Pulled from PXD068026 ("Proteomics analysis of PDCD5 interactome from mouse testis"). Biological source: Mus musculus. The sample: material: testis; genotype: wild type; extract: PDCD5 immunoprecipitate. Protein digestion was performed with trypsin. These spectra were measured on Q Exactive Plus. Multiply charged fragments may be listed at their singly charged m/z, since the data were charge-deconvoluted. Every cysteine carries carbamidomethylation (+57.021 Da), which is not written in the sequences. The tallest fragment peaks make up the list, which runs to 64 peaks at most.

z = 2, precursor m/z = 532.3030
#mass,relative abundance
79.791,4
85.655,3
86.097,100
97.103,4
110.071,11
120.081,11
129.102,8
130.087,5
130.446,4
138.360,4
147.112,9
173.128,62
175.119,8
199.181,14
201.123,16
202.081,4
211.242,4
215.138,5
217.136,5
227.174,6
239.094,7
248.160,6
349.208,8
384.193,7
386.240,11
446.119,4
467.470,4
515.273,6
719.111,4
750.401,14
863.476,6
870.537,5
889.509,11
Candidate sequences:
1) SIINSSITTK: firm, 99%
Mods: none
Formula: C45H82N12O17
Calculated mass: 1062.5921 Da
Intensity explained: 69%
Source protein: T-complex protein 1 subunit gamma (Cct3, P80318)
Species: Mus musculus
Precursor neutral mass: 1062.591 Da
Order taken from the database: S1-I2, N4-I7
Annotation:
86.10: imm L/I
129.10: y_1-H2O
130.09: y_1-NH3
147.11: y_1
173.13: a_2
199.18: internal II-CO
201.12: b_2
202.08: internal NS
215.14: internal IT
227.17: internal II
248.16: y_2
349.21: y_3
750.40: y_7
863.48: y_8